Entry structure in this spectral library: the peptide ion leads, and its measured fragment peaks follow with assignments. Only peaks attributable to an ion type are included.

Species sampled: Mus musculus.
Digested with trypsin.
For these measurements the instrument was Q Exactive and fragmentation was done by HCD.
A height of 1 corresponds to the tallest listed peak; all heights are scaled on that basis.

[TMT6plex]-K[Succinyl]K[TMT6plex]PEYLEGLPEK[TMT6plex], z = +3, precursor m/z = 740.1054
136.076 : 0.07 imm(Y) / 199.108 : 0.05 internal PE-CO / 227.103 : 0.06 internal PE / 230.171 : 0.85 tag ion / 301.690 : 0.12 y3 2+ / 358.266 : 0.08 y1-H2O / 376.276 : 0.59 y1 / 408.274 : 0.08 b2 2+ /
430.286 : 0.04 a1 / 455.320 : 0.05 internal K[TMT6plex]P / 458.282 : 0.13 b1 / 505.319 : 0.15 y2 / 521.322 : 0.32 b4 2+ / 602.372 : 1.00 y3 / 602.853 : 0.31 b5 2+ / 659.396 : 0.14 b6 2+ /
715.461 : 0.05 y4 / 723.918 : 0.11 b7 2+ / 724.418 : 0.11 b7 2+ isotope / 752.428 : 0.26 b8 2+ / 772.478 : 0.14 y5 / 815.541 : 0.06 b2 / 883.506 : 0.04 y6-H2O / 901.520 : 0.08 y6
ID confidence: 90%

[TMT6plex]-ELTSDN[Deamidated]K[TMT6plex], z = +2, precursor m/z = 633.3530
102.055 : 0.05 imm(E) / 230.170 : 1.00 tag ion / 331.218 : 0.17 a1 / 359.213 : 0.40 b1 / 376.276 : 0.72 y1 / 444.302 : 0.05 a2 / 472.297 : 0.17 b2 / 491.303 : 0.29 y2 /
573.343 : 0.08 b3 / 693.359 : 0.05 y4 / 775.404 : 0.18 b5 / 794.410 : 0.09 y5 / 890.431 : 0.12 b6 / 907.495 : 0.07 y6
ID confidence: 98%

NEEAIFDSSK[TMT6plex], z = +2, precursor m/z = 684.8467
102.055 : 0.23 imm(E) / 120.081 : 0.13 imm(F) / 183.076 : 0.06 internal EA-H2O / 201.087 : 0.20 internal EA / 216.098 : 0.33 a2 / 226.082 : 0.34 b2-H2O / 227.066 : 0.26 b2-NH3 / 230.170 : 0.74 tag ion /
241.082 : 0.07 internal EE-H2O / 244.093 : 1.00 b2 / 259.092 : 0.05 internal EE / 312.119 : 0.10 internal EEA-H2O / 330.129 : 0.11 internal EEA / 355.125 : 0.12 b3-H2O / 356.108 : 0.24 b3-NH3 / 373.135 : 0.62 b3 /
376.276 : 0.49 y1 / 426.161 : 0.07 b4-H2O / 427.145 : 0.17 b4-NH3 / 444.173 : 0.29 b4 / 463.308 : 0.33 y2 / 550.340 : 0.82 y3 / 665.366 : 0.42 y4 / 812.435 : 0.51 y5 /
925.521 : 0.10 y6
ID confidence: 99%